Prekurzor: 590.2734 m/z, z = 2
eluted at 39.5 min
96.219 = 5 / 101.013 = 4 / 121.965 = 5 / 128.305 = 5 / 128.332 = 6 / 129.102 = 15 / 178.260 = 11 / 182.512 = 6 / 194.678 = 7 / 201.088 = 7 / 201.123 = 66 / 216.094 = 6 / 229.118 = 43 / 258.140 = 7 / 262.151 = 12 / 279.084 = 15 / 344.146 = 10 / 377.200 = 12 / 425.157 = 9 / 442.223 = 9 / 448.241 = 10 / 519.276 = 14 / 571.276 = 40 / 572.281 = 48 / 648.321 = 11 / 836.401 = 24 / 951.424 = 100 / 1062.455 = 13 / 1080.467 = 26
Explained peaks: 129.10 -> y1-H2O, 201.09 -> int EA, 201.12 -> a2, 229.12 -> b2, 258.14 -> y2-H2O, 344.15 -> b3, 377.20 -> y3, 448.24 -> y4, 519.28 -> y5, 648.32 -> y6, 836.40 -> y8, 951.42 -> y9, 1062.46 -> y10-H2O, 1080.47 -> y10
Call: VEDSTEAATEK
Probability: 0.99
Mods: none
Monoisotopic mass: 1178.5303 Da
Bonds covered: 7 of 10
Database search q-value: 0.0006
Observed mass: 1178.532 Da
Residues the ladder does not order: S4-T5, T9-K11

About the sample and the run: Experimental condition: organism: Saccharomyces cerevisiae. The proteins had been digested by trypsin. Fragmentation: HCD.